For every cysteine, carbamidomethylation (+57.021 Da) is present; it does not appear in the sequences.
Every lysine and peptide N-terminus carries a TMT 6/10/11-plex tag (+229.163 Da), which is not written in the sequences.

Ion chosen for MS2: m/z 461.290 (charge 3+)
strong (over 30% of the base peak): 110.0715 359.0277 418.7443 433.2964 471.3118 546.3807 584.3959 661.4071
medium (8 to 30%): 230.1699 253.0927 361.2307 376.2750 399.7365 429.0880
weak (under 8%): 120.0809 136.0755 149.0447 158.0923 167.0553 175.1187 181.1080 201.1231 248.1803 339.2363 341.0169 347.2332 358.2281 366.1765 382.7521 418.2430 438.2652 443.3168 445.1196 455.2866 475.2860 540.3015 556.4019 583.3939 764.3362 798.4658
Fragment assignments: 376.2750: y1; 433.2964: y2; 546.3807: y3; 661.4071: y4; 798.4658: y5; 399.7365: y5++; 358.2281: b2; 471.3118: b3; 584.3959: b4; 361.2307: b5++; 418.7443: b6++; 475.2860: b7++; 443.3168: a3; 556.4019: a4; 455.2866: precursor-H2O+++; 253.0927: internal HD; 366.1765: internal LHD; 110.0715: imm(H); 230.1699: cleaved tag
Hits:
* AGLLHDIGK - 0.60
* AGILHDIGK - 0.35
Measured neutral mass: 1380.848 Da

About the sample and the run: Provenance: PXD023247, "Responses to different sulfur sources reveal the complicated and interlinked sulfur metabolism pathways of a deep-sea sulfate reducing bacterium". Sample origin: Oceanidesulfovibrio marinus. The sample: run type: fraction series; strain: CS1; material: cells. Protein cleavage by trypsin. Fragmentation by HCD; spectra measured on Q Exactive Plus.